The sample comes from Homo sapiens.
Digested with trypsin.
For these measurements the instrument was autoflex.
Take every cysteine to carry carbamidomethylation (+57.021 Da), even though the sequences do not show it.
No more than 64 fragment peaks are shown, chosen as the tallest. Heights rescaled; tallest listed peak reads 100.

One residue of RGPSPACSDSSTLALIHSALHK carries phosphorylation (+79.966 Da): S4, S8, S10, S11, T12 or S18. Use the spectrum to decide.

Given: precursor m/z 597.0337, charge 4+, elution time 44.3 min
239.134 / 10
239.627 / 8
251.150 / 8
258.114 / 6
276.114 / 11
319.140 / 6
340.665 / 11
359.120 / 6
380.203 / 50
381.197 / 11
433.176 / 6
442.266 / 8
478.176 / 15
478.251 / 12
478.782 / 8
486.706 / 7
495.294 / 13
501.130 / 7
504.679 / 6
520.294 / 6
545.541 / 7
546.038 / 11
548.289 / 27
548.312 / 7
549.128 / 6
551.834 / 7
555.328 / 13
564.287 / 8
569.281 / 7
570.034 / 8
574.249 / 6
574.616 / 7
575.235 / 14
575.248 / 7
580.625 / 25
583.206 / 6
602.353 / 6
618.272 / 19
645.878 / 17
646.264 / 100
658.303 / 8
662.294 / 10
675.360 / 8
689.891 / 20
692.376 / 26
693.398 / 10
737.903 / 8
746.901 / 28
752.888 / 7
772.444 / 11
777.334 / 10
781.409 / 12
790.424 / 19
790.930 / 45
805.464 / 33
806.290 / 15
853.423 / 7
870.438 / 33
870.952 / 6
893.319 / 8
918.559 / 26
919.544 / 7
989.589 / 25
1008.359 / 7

A modification at S4 accounts for y16 3+ at 580.625, b6 at 646.264 and y16 2+ at 870.438, whereas one at S8 does not. It is S4, and not S10, that fits b6 at 646.264, y14 2+ at 746.901 and y16 2+ at 870.438. b6 at 646.264, y14 2+ at 746.901 and y16 2+ at 870.438: consistent with S4, not with S11. It is on S4, making the peptide RGPS[Phospho]PACSDSSTLALIHSALHK.

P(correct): 99%
Fragment assignments: 555.328 y5, 692.376 y6, 805.464 y7, 918.559 y8, 989.589 y9, 495.294 y9 2+, 551.834 y10 2+, 602.353 y11 2+, 645.878 y12 2+, 746.901 y14 2+, 790.424 y15 2+, 870.438 y16 2+, 580.625 y16 3+, 478.176 b4, 575.235 b5, 646.264 b6, 806.290 b7, 893.319 b8, 1008.359 b9, 504.679 b9 2+, 675.360 y6-NH3, 737.903 y14-H2O 2+, 781.409 y15-H2O 2+, 380.203 b4-H3PO4, 239.134 b5-H3PO4 2+, 548.289 b6-H3PO4, 583.206 b11-NH3 2+, 618.272 a6, 251.150 internal-IH, 276.114 internal-SST